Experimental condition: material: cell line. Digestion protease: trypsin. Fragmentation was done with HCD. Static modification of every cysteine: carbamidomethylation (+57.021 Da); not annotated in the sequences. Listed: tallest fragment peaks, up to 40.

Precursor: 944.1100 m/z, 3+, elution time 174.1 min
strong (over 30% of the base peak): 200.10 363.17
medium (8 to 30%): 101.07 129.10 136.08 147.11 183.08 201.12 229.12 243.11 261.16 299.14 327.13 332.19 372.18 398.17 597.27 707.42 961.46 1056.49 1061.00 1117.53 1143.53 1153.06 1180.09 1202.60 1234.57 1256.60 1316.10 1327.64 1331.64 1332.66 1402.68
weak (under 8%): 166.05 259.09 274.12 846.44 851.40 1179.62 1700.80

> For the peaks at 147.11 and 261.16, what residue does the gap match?
Peak-to-peak difference 114.05; matches asparagine (N), residue mass 114.04.

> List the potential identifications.
AQYYAICFLNQMALSHEESELANK
Estimated confidence: confident

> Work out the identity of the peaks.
{"y1 +K": 147.11, "y2 +N": 261.16, "y3 +A": 332.19, "y9": 1056.49, "y10 +S": 1143.53, "y11 +L": 1256.60, "y12 +A": 1327.64, "y15 +NQM": 1700.80, "y18++ +CFL": 1061.00, "y19++ +I": 1117.53, "y20++ +A": 1153.06, "y21++ +Y": 1234.57, "y22++ +Y": 1316.10, "b2 +AQ": 200.10, "b3 +Y": 363.17, "b5 +YA": 597.27, "y1-H2O": 129.10, "b2-NH3": 183.08, "int(LS)": 201.12, "int(NQ)": 243.11, "int(EE)": 259.09, "int(IC)": 274.12, "int(YY-CO)": 299.14, "int(YY)": 327.13, "int(YYA)": 398.17, "Imm-Q": 101.07, "Imm-Y": 136.08}

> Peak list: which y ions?
y1, y2, y3, y9, y10, y11, y12, y15, y18, y19, y20, y21 and y22.